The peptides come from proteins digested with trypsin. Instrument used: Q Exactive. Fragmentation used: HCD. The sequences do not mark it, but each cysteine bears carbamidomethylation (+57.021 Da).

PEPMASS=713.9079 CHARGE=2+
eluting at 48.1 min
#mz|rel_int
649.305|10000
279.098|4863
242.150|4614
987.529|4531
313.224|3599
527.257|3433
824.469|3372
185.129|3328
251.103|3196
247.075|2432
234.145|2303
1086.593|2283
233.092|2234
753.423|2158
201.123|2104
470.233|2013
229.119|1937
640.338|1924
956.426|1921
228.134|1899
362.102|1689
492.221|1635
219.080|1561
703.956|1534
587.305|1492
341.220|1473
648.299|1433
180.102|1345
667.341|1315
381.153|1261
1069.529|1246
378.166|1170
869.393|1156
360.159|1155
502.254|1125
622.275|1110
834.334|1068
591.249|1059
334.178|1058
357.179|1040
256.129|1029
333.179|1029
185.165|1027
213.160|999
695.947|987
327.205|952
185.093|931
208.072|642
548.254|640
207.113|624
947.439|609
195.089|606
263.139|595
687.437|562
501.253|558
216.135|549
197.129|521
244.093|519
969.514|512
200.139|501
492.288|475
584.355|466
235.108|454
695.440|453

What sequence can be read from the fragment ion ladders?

For precursor m/z 713.9079 and charge 2+: neutral mass 1425.801 Da.

From a start of water plus a proton (19.018), the y ions read from the C-terminal end:
y? 333.179: +314.161 = perhaps K + W (order unknown)
y? 470.233: +137.054 = H
y? 527.257: +57.024 = G
y? 640.338: +113.081 = L/I
y? 753.423: +113.085 = L/I
y? 824.469: +71.046 = A
y? 987.529: +163.060 = Y
y? 1086.593: +99.064 = V
Beyond the last y ion, up to the whole peptide (MH+): 340.22 = an unread stretch

The b ladder begins at 1.007 (a proton) and is read from the N-terminus:
b2 185.129: +184.122 = perhaps A + L/I (order unknown)
b3 242.150: +57.021 = G
b4 341.220: +99.070 = V

Together the steps give [184.122]GVVYALLGH[314.161], with each open stretch written as its mass. Any L could be I.

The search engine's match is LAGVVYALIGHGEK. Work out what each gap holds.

LA weighs 184.121, for the gap of 184.122.
GEK weighs 314.159, for the gap of 314.161.
Whole peptide: calculated 1425.798 Da, measured 1425.801.

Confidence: confident, 99%
Fragment annotation: 185.13 is b2, 228.13 is internal-AGV, 242.15 is b3, 313.22 is a4, 327.21 is internal-AGVV, 333.18 is y3, 334.18 is internal-VYA, 341.22 is b4, 381.15 is internal-GHGE, 470.23 is y4, 527.26 is y5, 640.34 is y6, 753.42 is y7, 824.47 is y8, 969.51 is y9-H2O, 987.53 is y9, 1086.59 is y10